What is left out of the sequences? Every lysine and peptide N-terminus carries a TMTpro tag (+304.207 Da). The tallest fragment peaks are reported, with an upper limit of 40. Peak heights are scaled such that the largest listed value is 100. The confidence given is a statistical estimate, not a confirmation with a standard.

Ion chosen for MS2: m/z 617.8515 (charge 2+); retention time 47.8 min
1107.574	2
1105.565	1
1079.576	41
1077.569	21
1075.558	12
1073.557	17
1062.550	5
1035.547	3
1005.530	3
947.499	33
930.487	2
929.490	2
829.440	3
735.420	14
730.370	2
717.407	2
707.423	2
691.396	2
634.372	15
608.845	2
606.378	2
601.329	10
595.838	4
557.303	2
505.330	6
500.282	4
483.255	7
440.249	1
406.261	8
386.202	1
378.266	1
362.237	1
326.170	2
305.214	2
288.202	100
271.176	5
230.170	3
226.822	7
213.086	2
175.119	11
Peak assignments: 175.119 [y1 +R] | 288.202 [y2 +L] | 500.282 [y4 +PD] | 601.329 [y5 +T] | 730.370 [y6 +E] | 829.440 [y7 +V] | 406.261 [b1 +T] | 505.330 [b2 +V] | 634.372 [b3 +E] | 735.420 [b4 +T] | 947.499 [b6 +PD] | 271.176 [y2-NH3] | 386.202 [y3-NH3] | 483.255 [y4-NH3] | 717.407 [b4-H2O] | 929.490 [b6-H2O] | 378.266 [a1] | 606.378 [a3] | 707.423 [a4] | 608.845 [prec-H2O++] | 213.086 [internal-PD] | 326.170 [internal-PDL] | 305.214 [whole tag]
Best match: TVETPDLR (prob. 0.99)
PTMs: only the fixed ones
Elemental formula: C47[13C]7H92N12[15N]2O18
Calculated mass: 1233.6890 Da
Bond coverage: 6 of 7
Residues whose order the peaks leave open: P5-D6

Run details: The enzyme used for digestion was trypsin. The spectra were recorded on Orbitrap Fusion Lumos.